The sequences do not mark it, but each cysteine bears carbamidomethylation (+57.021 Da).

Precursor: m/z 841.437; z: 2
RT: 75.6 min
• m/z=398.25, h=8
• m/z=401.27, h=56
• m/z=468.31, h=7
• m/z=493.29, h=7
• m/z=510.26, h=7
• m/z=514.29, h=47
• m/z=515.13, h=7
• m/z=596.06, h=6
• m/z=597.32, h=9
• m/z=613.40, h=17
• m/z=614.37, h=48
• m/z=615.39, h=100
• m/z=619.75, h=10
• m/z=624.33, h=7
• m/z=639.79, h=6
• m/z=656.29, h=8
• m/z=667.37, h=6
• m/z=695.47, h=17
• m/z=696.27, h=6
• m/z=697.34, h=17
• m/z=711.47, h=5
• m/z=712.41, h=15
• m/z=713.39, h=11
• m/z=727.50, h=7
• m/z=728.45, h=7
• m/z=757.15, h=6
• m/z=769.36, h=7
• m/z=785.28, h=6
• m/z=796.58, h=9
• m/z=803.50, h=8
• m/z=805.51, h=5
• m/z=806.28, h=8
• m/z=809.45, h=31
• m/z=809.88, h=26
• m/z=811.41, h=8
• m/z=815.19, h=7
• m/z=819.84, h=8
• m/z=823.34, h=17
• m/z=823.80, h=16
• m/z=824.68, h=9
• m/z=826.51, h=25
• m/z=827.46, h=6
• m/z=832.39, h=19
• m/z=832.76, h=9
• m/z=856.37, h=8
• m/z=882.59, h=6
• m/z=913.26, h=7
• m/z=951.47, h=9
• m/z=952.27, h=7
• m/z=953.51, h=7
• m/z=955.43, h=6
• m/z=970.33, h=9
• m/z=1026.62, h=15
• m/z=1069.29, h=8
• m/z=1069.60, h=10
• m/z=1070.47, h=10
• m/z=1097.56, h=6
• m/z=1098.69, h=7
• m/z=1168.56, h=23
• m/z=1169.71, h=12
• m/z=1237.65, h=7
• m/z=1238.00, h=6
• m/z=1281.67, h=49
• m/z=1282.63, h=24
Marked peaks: y3+ 401.27, y4+ 514.29, y5+ 613.40, y6+ 712.41, y7+ 769.36, y8+ 826.51, y9+ 955.43, y10+ 1026.62, y11+ 1097.56, b7+ 656.29, b8+ 727.50, b9+ 856.37, b12+ 1069.60, b13+ 1168.56, b14+ 1281.67, y6-NH3+ 695.47, y8-NH3+ 809.45, p-H2O++ 832.39, y4+ isotope 515.13, y6-NH3+ isotope 696.27, y8+ isotope 827.46, b13+ isotope 1169.71, b14+ isotope 1282.63
Interpretation: VGEVAEAAEGGVVLPER
Est. probability: 99%
Mods: none
Theoretical neutral mass: 1680.8683 Da
Explained intensity: 46%
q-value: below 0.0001
Neutral mass: 1680.859 Da

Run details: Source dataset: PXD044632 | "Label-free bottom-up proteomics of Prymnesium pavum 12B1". Sample origin: Prymnesium parvum. Conditions of this sample: strain: 12B1; material: lyophilized cell pellet; extract: tryptic peptides (urea/SDS lysate). Digestion of the proteins employed trypsin. Fragmentation was carried out by CID, with Orbitrap Fusion as the instrument. Expect fragment mass errors of up to 0.5 m/z.